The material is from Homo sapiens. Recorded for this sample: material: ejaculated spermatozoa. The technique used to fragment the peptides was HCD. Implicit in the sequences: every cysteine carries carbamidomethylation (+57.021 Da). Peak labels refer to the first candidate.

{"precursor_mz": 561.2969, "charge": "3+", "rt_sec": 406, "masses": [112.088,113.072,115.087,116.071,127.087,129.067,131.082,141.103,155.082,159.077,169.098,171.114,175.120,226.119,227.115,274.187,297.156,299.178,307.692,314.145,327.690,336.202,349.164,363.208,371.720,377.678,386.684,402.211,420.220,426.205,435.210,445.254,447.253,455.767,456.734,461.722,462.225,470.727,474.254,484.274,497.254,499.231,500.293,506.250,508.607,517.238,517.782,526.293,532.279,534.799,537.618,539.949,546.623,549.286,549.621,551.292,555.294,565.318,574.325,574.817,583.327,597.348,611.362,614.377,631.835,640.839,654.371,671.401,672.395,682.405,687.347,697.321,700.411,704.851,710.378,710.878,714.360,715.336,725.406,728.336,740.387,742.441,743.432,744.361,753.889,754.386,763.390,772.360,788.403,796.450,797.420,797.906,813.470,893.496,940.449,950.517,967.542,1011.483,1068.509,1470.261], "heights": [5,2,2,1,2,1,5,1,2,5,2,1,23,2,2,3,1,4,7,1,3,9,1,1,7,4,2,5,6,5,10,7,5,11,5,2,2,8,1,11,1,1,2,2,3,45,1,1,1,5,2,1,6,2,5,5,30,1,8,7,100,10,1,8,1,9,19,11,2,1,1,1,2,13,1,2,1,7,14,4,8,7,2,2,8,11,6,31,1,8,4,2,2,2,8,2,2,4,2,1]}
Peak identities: 175.12: y1 +R | 274.19: y2 +V | 614.38: y5 +PSR | 307.69: y5++ | 671.40: y6 +G | 336.20: y6++ | 742.44: y7 +A | 371.72: y7++ | 813.47: y8 +A | 455.77: y9++ +P | 967.54: y10 +G | 484.27: y10++ | 534.80: y11++ +T | 583.33: y12++ +P | 640.84: y13++ +D | 508.61: y15+++ +SR | 537.62: y16+++ +S | 159.08: b2 +AS | 402.21: b4 +SR | 517.24: b5 +D | 715.34: b7 +PT | 772.36: b8 +G | 386.68: b8++ | 435.21: b9++ +P | 940.45: b10 +A | 470.73: b10++ | 1011.48: b11 +A | 506.25: b11++ | 1068.51: b12 +G | 704.85: b15++ +PSR | 754.39: b16++ +V | 500.29: y4-NH3 | 597.35: y5-NH3 | 299.18: y5-NH3++ | 654.37: y6-NH3 | 327.69: y6-NH3++ | 725.41: y7-NH3 | 363.21: y7-NH3++ | 796.45: y8-NH3 | 893.50: y9-NH3 | 447.25: y9-NH3++ | 950.52: y10-NH3 | 526.29: y11-NH3++ | 574.33: y12-H2O++ | 574.82: y12-NH3++ | 631.84: y13-H2O++ | 710.38: y14-NH3++ | 753.89: y15-NH3++ | 797.42: y16-NH3++ | 499.23: b5-H2O | 697.32: b7-H2O | 349.16: b7-H2O++ | 377.68: b8-H2O++ | 426.21: b9-H2O++ | 461.72: b10-H2O++ | 131.08: a2 | 687.35: a7 | 744.36: a8 | 555.29: precursor-H2O+++ | 127.09: internal-GP-CO | 129.07: internal-AG | 141.10: internal-PA-CO | 155.08: internal-GP | 169.10: internal-PA | 226.12: internal-GPA | 297.16: internal-GPAA | 112.09: immonium R-NH3 | 462.23: b10-H2O++ iso1 | 710.88: y14-NH3++ iso1
Interpretation: ASSRDPTGPAAGPSRVR
Estimated probability: 0.99
PTMs: none
Chemical formula: C68H116N26O24
Mass error: +2.0 ppm
Explained intensity: 87%
Protein: Ferritin, mitochondrial (FTMT, Q8N4E7)
Location: 53-69
Measured neutral mass: 1680.869 Da
Order not fixed by the main ion series: S3-R4, P13-R15